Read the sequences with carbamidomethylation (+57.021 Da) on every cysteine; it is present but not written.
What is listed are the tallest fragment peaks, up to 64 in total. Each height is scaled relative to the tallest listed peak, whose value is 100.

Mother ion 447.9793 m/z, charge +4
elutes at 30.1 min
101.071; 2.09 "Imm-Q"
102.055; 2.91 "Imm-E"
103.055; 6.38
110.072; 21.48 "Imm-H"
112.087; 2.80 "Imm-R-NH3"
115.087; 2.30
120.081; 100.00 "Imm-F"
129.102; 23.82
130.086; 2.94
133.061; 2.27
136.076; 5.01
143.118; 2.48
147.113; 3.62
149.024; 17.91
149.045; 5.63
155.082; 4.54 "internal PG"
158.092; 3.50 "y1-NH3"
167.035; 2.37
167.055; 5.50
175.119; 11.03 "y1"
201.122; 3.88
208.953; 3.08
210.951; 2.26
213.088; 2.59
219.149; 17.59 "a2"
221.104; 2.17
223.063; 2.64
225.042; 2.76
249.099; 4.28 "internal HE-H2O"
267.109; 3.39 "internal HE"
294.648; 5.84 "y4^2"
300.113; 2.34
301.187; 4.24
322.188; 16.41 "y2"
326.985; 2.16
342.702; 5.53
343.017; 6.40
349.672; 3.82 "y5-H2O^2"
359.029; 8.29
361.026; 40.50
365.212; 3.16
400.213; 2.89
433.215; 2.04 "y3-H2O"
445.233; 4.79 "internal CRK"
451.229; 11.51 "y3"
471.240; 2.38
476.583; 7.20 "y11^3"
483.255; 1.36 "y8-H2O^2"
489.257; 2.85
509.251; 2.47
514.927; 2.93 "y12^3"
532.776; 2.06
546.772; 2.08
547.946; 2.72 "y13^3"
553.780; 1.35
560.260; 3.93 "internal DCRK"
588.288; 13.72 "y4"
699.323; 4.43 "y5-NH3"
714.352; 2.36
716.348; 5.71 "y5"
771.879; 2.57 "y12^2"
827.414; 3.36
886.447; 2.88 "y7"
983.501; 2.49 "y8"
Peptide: FVDCRKPGLQHEFR
Probability: 99%
Modifications: only the fixed ones | Chemical formula: C79H121N25O21S | Bonds covered: 10 of 13 | Source protein: WD repeat-containing protein 81 (WDR81, Q562E7) | Position in protein: 1766-1779 | Observed mass: 1787.888 Da | Order taken from the database: C4-K6, G8-L9

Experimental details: This one is from Homo sapiens. Conditions of this sample: material: peripheral blood mononuclear cells; treatment: untreated control; extract: cytoplasmic proteins; method: LC-MS/MS, Q Exactive. Proteins were cut into peptides with trypsin. Note that fragmentation was by HCD.